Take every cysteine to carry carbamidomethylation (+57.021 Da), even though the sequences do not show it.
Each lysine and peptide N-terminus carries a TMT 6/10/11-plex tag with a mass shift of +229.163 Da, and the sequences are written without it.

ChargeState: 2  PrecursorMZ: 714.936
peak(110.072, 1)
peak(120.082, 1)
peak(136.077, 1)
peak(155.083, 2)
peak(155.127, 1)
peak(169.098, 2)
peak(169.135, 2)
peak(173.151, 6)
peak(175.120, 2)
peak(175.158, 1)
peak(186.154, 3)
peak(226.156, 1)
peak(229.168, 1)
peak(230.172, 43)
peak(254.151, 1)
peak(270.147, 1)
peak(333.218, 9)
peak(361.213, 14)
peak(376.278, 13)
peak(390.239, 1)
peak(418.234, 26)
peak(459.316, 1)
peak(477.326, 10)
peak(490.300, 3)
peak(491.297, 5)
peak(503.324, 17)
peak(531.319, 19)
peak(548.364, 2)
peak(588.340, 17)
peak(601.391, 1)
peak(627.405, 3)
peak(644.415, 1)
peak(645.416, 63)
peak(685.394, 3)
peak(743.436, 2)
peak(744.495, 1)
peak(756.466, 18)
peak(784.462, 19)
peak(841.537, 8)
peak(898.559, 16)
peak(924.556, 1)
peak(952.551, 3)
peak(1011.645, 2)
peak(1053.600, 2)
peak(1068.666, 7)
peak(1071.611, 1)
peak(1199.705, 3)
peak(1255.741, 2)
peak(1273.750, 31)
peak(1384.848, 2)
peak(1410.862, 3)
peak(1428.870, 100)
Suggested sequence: MGIGPVPATK (0.99)
Chemical formula: C59[13C]8H115N13[15N]2O16S; Theoretical neutral mass: 1427.8576 Da; Intensity explained: 85%; Bond coverage: 9 of 9; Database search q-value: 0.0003; Protein match: Beta-ketothiolase BktB (bktB, Q0KBP1); Peptide ends: one end was not made by the enzyme
Labelled peaks:
peak(110.072, 1) <n/a>
peak(120.082, 1) <n/a>
peak(136.077, 1) <n/a>
peak(155.083, 2) <int GP>
peak(155.127, 1) <n/a>
peak(169.098, 2) <int PA>
peak(169.135, 2) <n/a>
peak(173.151, 6) <n/a>
peak(175.120, 2) <n/a>
peak(175.158, 1) <n/a>
peak(186.154, 3) <n/a>
peak(226.156, 1) <n/a>
peak(229.168, 1) <n/a>
peak(230.172, 43) <tag ion>
peak(254.151, 1) <int GPV>
peak(270.147, 1) <int PAT>
peak(333.218, 9) <a1>
peak(361.213, 14) <b1>
peak(376.278, 13) <y1>
peak(390.239, 1) <a2>
peak(418.234, 26) <b2>
peak(459.316, 1) <y2-18>
peak(477.326, 10) <y2>
peak(490.300, 3) <n/a>
peak(491.297, 5) <n/a>
peak(503.324, 17) <a3>
peak(531.319, 19) <b3>
peak(548.364, 2) <y3>
peak(588.340, 17) <b4>
peak(601.391, 1) <n/a>
peak(627.405, 3) <y4-18>
peak(644.415, 1) <n/a>
peak(645.416, 63) <y4>
peak(685.394, 3) <b5>
peak(743.436, 2) <n/a>
peak(744.495, 1) <n/a>
peak(756.466, 18) <a6>
peak(784.462, 19) <b6>
peak(841.537, 8) <y6>
peak(898.559, 16) <y7>
peak(924.556, 1) <a8>
peak(952.551, 3) <b8>
peak(1011.645, 2) <y8>
peak(1053.600, 2) <b9>
peak(1068.666, 7) <y9>
peak(1071.611, 1) <n/a>
peak(1199.705, 3) <n/a>
peak(1255.741, 2) <n/a>
peak(1273.750, 31) <n/a>
peak(1384.848, 2) <n/a>
peak(1410.862, 3) <n/a>
peak(1428.870, 100) <precursor>

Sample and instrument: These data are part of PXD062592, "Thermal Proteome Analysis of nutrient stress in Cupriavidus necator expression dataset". Sample: Cupriavidus necator H16. Recorded for this sample: strain: H16; material: cells. Protease used: trypsin. The instrument in this experiment was Q Exactive. The peak lists were processed by MaxQuant, which moves fragments of known charge to their 1+ m/z.